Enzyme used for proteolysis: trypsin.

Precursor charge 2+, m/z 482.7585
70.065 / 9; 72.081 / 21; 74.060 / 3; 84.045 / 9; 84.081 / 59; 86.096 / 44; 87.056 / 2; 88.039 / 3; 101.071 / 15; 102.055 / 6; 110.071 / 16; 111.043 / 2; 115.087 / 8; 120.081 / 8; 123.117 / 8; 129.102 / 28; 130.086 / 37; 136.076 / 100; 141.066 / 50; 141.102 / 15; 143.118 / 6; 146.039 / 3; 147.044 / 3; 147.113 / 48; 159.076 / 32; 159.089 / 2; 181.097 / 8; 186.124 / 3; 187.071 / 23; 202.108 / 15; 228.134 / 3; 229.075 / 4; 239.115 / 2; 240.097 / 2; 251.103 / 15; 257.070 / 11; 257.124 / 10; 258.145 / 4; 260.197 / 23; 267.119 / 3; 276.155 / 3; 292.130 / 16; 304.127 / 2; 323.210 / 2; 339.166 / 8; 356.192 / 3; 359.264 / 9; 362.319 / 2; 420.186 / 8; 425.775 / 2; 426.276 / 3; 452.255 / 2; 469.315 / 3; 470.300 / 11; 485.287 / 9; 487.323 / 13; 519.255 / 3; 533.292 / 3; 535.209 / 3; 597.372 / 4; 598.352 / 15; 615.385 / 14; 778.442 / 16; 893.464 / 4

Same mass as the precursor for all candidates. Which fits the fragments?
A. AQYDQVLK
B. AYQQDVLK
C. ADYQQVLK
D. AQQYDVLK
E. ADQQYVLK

C, sequence ADYQQVLK. b and y ions that find a matching peak: 5 for A, 4 for B, 8 for C, 4 for D and 6 for E.

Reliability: 99%
Fragment annotation: 72.08 [imm V] | 84.05 [imm Q-17] | 84.08 [imm K-17] | 86.10 [imm L/I] | 88.04 [imm D] | 101.07 [imm Q] | 129.10 [y1-18] | 130.09 [y1-17] | 136.08 [imm Y] | 147.11 [y1] | 159.08 [a2] | 187.07 [b2] | 228.13 [int. QV] | 257.12 [int. QQ] | 260.20 [y2] | 292.13 [int. YQ] | 356.19 [int. QQV] | 359.26 [y3] | 420.19 [int. YQQ] | 469.32 [y4-18] | 470.30 [y4-17] | 487.32 [y4] | 519.26 [int. YQQV] | 598.35 [y5-17] | 615.39 [y5] | 778.44 [y6] | 893.46 [y7]